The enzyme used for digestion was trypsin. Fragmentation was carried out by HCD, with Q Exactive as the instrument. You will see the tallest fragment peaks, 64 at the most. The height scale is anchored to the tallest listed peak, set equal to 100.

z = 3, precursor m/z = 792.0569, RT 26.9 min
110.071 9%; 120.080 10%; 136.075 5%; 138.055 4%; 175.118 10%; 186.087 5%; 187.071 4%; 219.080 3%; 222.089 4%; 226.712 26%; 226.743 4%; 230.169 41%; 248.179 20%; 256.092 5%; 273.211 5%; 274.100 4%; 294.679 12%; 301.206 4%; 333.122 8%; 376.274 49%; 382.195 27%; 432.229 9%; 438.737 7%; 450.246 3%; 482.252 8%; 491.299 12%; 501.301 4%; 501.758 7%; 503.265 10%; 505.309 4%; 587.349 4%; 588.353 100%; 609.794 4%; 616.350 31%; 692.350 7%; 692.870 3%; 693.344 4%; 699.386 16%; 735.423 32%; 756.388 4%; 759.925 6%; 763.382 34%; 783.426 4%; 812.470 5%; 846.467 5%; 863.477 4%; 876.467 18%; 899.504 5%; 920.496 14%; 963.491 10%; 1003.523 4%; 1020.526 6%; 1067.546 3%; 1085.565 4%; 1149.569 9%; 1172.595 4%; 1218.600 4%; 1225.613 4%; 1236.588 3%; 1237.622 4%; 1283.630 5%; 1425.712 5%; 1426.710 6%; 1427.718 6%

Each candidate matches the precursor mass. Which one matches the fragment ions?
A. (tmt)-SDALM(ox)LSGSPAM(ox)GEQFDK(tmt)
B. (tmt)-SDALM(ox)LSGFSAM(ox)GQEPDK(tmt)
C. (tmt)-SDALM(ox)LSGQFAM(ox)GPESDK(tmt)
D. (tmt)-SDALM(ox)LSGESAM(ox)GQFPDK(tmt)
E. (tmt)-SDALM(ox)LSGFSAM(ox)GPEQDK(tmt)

D, peptide (tmt)-SDALM(ox)LSGESAM(ox)GQFPDK(tmt). The b and y ion matches total 9 for A, 11 for B, 9 for C, 18 for D and 9 for E.

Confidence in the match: 99%
Explained peaks:
mz,ion
376.274,y(1)
491.299,y(2)
588.353,y(3)
294.679,y(3)²⁺
735.423,y(4)
863.477,y(5)
920.496,y(6)
1067.546,y(7)
1225.613,y(9)
432.229,b(2)
503.265,b(3)
616.350,b(4)
763.382,b(5)
876.467,b(6)
963.491,b(7)
1020.526,b(8)
1149.569,b(9)
1236.588,b(10)
846.467,y(5)-NH3
1003.523,y(7)-CH4SO
699.386,b(5)-CH4SO
812.470,b(6)-CH4SO
899.504,b(7)-CH4SO
1085.565,b(9)-CH4SO
1172.595,b(10)-CH4SO
1218.600,b(10)-H2O
186.087,internal GQ
187.071,internal DA
219.080,internal AM(ox)
256.092,internal SGE-H2O
274.100,internal SGE
333.122,internal M(ox)GQ
120.080,Imm-F
230.169,intact tag